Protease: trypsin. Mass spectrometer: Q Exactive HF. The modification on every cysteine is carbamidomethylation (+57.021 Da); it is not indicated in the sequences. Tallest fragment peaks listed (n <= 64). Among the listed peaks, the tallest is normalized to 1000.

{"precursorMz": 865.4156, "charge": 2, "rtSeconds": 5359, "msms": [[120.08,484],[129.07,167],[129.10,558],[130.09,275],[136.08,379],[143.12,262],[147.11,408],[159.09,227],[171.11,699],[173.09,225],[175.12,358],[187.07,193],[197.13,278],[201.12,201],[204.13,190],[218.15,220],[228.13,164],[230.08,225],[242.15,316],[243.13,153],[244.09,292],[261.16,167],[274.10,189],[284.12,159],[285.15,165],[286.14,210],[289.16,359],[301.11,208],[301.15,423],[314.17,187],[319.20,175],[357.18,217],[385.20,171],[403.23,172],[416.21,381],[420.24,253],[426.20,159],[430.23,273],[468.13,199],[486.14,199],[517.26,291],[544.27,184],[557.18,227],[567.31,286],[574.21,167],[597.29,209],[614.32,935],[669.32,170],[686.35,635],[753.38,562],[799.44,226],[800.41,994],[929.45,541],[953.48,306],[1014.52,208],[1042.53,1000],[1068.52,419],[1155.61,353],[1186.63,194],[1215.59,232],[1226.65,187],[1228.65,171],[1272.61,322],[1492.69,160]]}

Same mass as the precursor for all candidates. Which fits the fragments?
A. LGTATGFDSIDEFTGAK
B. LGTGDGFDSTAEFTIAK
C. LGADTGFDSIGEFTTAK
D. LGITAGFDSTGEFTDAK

LGADTGFDSIGEFTTAK, listed as C. Matches (b and y ions) = 3 for A, 3 for B, 13 for C and 3 for D.

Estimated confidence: 0.99
Interpreted peaks:
| m/z | ion |
|---|---|
| 120.08 | imm. F |
| 129.10 | y1-H2O |
| 130.09 | y1-NH3 |
| 143.12 | a2 |
| 147.11 | y1 |
| 171.11 | b2 |
| 201.12 | y2-NH3 |
| 218.15 | y2 |
| 242.15 | b3 |
| 244.09 | int(GAD) |
| 274.10 | int(DTG) |
| 319.20 | y3 |
| 357.18 | b4 |
| 420.24 | y4 |
| 567.31 | y5 |
| 753.38 | y7 |
| 953.48 | y9 |
| 1068.52 | y10 |
| 1215.59 | y11 |
| 1272.61 | y12 |